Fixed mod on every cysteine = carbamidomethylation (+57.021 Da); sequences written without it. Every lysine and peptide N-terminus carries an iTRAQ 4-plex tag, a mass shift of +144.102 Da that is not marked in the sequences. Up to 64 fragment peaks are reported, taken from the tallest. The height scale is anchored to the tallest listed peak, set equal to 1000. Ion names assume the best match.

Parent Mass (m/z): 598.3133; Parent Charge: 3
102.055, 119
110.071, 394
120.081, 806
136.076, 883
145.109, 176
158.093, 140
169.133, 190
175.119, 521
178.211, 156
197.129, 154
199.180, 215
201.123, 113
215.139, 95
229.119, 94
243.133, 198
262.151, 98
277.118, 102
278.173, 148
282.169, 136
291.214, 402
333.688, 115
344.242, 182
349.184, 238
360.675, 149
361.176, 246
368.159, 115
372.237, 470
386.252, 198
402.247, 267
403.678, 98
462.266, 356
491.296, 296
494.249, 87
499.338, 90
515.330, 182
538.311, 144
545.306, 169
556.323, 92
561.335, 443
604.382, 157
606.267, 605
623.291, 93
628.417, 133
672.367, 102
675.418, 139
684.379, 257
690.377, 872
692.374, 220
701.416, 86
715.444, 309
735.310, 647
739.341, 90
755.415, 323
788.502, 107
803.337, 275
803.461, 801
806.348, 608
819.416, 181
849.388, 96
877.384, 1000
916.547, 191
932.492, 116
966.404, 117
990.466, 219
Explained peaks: y1 (175.119); y2 (262.151); y3 (349.184); y4 (462.266); y5 (561.335); y6 (690.377); y7 (803.461); y8 (916.547); b5 (606.267); b6 (735.310); b7 (806.348); b8 (877.384); b9 (990.466); y1-17 (158.093); y6-18 (672.367); a8 (849.388); int LS (201.123); int IE-28 (215.139); int EV (229.119); int IE (243.133); E immonium (102.055); cleaved tag (145.109)
Putative peptide: GMGTDEAAIIEVLSSR
Est. probability: 0.99
Theoretical neutral mass: 1791.9158 Da | Bond coverage: 11 of 15 | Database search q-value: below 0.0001 | Source protein: Annexin A13 (Anxa13, Q99JG3) | Protein positions: 30-45 | Species: Mus musculus | Precursor neutral mass: 1791.918 Da | Residues whose order the peaks leave open: G1-D5

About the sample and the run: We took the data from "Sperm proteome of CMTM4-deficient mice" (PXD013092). Origin (species): Mus musculus. Recorded for this sample: material: sperm; itraq mix: Cmtm4 knockout and wild type. For digestion, trypsin was used. These spectra were measured on Q Exactive.